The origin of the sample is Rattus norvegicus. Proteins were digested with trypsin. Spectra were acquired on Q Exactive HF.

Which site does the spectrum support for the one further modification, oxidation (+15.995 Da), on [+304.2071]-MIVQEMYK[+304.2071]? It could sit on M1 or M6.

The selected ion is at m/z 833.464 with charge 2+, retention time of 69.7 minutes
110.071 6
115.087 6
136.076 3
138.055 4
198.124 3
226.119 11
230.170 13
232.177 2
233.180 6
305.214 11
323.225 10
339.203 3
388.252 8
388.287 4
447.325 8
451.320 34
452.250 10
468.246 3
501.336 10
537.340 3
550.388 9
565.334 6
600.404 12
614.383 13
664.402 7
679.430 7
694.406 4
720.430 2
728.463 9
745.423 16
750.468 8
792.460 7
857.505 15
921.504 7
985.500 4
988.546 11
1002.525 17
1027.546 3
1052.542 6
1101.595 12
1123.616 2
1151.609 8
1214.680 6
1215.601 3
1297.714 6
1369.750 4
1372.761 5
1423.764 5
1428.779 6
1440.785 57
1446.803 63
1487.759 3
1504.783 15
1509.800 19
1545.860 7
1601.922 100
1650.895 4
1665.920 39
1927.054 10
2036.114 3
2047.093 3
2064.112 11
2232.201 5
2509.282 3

Take y3 at 745.423, y5 at 1002.525 and y6 at 1101.595: this evidence fits M1 and not M6. The answer is M1, corresponding to [+304.2071]-M[+15.9949]IVQEMYK[+304.2071].

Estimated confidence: 99%
Annotated peaks: p 1665.920; y1 451.320; y5 1002.525; y3 745.423; b5-CH4SO 857.505; y2 614.383; y6 1101.595; b3-CH4SO 600.404; tag ion 305.214; b6-CH4SO 988.546; b1 452.250; b2-CH4SO 501.336; b4-CH4SO 728.463; b7-CH4SO 1151.609; b3 664.402; b5 921.504; b4 792.460; b2 565.334; y7 1214.680; b6 1052.542; y5-NH3 985.500; imm Y 136.076; b7 1215.601; a2 537.340